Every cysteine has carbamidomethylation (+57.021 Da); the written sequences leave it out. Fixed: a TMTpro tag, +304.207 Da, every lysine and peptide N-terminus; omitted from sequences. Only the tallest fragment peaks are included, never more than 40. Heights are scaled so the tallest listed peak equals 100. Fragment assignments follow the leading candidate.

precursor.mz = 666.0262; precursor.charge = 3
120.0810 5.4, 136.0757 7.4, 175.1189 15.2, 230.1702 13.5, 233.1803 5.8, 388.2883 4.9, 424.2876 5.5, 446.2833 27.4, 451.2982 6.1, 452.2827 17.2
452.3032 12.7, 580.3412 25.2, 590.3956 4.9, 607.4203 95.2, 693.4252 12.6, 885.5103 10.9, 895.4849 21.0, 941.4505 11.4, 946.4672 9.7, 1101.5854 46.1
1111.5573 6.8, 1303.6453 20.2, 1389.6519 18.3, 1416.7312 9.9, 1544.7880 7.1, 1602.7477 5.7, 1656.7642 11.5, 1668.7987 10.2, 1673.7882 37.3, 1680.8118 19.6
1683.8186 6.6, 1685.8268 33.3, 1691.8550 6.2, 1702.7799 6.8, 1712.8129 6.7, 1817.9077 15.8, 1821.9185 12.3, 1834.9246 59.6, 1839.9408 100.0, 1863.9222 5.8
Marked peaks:
ion	m/z
y1 +R	175.1189
y2 +K	607.4203
y4 +YD	885.5103
y6 +SE	1101.5854
y8 +SD	1303.6453
y9 +I	1416.7312
y10 +Q	1544.7880
b1 +F	452.2827
b2 +Q	580.3412
b3 +I	693.4252
b5 +SD	895.4849
b7 +SE	1111.5573
b9 +YD	1389.6519
y2-17	590.3956
a1	424.2876
immonium F	120.0810
immonium Y	136.0757
Peptide: FQISDSEYDKR
Conf.: high, 99%
Competing matches: none
PTMs: only the fixed ones
Theoretical neutral mass: 1995.0559 Da
Share of listed intensity explained: 43%
Backbone bonds with an ion: 7 of 10
From protein: Tubulin-folding cofactor B (TBCB, A0A9F2R3J5)
Residues: 56-66
Taxon: Python bivittatus
Observed mass: 1995.057 Da

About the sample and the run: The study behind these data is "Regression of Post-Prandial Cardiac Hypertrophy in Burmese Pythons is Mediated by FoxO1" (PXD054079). The biological material was derived from Python bivittatus. Experimental condition: material: heart ventricle tissue; mixed: pooled feeding timepoints (TMT multiplex). The peptides result from digestion with trypsin. The mass spectrometer was Q Exactive HF-X. Fragment m/z values are singly charged equivalents where a charge could be assigned, and as recorded otherwise.